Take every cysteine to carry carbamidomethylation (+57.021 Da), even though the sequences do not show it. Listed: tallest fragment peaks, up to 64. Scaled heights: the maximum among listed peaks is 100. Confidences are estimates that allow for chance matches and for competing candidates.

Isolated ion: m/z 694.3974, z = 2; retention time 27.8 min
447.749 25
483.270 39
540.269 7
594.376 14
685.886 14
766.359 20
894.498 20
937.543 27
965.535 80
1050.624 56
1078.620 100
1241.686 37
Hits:
1) RPIVQWNAIYK (high)
Calculated monoisotopic mass: 1386.7772 Da | Precursor error: +2.2 ppm | Intensity explained: 94% | Backbone bonds with an ion: 5 of 10 | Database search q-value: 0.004 | Observed mass: 1386.780 Da | Order taken from the database: R1-Q5, W6-N7
Peak identities:
| m/z | ion |
|---|---|
| 447.75 | b7^2 |
| 483.27 | b8^2 |
| 594.38 | b5 |
| 685.89 | precursor-NH3^2 |
| 894.50 | b7 |
| 937.54 | a8 |
| 965.54 | b8 |
| 1050.62 | a9 |
| 1078.62 | b9 |
| 1241.69 | b10 |

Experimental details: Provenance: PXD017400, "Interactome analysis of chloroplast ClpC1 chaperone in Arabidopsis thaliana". The sample originates from Arabidopsis thaliana. Protease: trypsin. Tandem mass spectra were obtained on Q Exactive.